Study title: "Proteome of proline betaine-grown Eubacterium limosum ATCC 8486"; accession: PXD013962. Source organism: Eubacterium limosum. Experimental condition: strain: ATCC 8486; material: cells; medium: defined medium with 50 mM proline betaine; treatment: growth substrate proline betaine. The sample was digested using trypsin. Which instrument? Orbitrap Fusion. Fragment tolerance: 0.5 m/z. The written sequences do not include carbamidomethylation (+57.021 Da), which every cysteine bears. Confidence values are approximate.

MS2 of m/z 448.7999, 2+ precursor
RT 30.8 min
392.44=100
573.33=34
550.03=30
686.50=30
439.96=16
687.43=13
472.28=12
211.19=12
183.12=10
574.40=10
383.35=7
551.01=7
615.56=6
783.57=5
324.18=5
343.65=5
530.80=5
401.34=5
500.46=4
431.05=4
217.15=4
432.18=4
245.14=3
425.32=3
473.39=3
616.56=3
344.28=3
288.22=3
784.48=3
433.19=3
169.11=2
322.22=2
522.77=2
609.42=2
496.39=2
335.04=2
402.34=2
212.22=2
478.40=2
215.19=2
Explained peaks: 288.22 (y(2)), 401.34 (y(3)), 472.28 (y(4)), 573.33 (y(5)), 686.50 (y(6)), 783.57 (y(7)), 392.44 (y(7)++), 211.19 (b(2)), 324.18 (b(3)), 425.32 (b(4)), 496.39 (b(5)), 609.42 (b(6)), 478.40 (b(5)-H2O), 183.12 (a(2)), 439.96 (prec-H2O++), 402.34 (y(3) isotope), 473.39 (y(4) isotope), 574.40 (y(5) isotope), 687.43 (y(6) isotope), 784.48 (y(7) isotope)
Top hit: LPITALLR - very high, 99%
Modifications: none
Formula: C42H77N11O10
Explained intensity: 73%
Backbone bonds with an ion: 6 of 7
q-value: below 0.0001
Stretches of unproven order: L7-R8